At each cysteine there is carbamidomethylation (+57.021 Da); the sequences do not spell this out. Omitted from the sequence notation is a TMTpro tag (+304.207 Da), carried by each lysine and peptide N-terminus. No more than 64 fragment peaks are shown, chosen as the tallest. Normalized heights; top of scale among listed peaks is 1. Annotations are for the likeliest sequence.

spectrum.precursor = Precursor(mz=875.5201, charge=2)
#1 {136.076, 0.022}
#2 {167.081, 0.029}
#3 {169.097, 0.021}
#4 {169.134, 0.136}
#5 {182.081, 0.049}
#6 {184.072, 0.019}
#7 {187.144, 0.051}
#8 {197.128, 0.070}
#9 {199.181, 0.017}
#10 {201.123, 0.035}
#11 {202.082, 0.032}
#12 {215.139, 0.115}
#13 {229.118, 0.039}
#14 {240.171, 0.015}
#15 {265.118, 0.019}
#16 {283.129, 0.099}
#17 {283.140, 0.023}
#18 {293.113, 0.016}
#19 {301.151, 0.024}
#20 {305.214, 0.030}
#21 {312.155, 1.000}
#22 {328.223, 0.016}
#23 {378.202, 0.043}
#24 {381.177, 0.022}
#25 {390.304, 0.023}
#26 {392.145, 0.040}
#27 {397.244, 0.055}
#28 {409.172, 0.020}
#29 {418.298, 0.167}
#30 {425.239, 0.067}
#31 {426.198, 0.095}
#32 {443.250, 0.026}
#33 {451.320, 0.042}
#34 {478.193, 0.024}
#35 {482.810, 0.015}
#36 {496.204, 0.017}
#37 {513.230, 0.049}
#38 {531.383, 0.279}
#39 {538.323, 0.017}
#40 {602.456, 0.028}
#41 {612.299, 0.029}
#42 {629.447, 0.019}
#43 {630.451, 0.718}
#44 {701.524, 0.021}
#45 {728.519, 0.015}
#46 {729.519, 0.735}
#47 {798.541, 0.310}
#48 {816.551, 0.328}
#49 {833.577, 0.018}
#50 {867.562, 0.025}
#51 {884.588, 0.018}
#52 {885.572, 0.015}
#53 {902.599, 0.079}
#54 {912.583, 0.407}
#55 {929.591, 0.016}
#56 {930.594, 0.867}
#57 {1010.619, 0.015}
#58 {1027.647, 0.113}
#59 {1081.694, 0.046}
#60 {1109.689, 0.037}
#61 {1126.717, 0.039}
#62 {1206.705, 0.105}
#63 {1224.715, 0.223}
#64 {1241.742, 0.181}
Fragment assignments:
- y1, 182.081
- y2, 283.129
- b1, 418.298
- b2, 531.383
- b3, 630.451
- b4, 729.519
- b5, 816.551
- b6, 930.594
- b7, 1027.647
- b8, 1126.717
- b9, 1241.742
- y2-H2O, 265.118
- y3-H2O, 378.202
- b5-H2O, 798.541
- b6-H2O, 912.583
- b7-NH3, 1010.619
- b8-NH3, 1109.689
- b9-NH3, 1224.715
- a1, 390.304
- a3, 602.456
- a4, 701.524
- a6, 902.599
- PV-CO internal, 169.134
- SN-H2O internal, 184.072
- LT-CO internal, 187.144
- PV internal, 197.128
- DI-CO internal, 201.123
- SN internal, 202.082
- LT internal, 215.139
- DI internal, 229.118
- VSN-H2O internal, 283.140
- VSN internal, 301.151
- PVD internal, 312.155
- ILT internal, 328.223
- PVDI internal, 425.239
- NPVD internal, 426.198
- DILT internal, 443.250
- PVDIL internal, 538.323
- imm Y, 136.076
- whole tag, 305.214
Possible peptides:
1. LLVVSNPVDILTY (0.50)
2. ILVVSNPVDILTY (0.50)

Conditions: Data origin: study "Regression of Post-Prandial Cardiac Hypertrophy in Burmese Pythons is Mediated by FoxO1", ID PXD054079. Origin (species): Python bivittatus. Recorded for this sample: material: heart ventricle tissue; mixed: pooled feeding timepoints (TMT multiplex). Digested with trypsin. Data were collected on Q Exactive HF-X. Where isotope peaks gave a fragment's charge, it was converted to its singly charged m/z.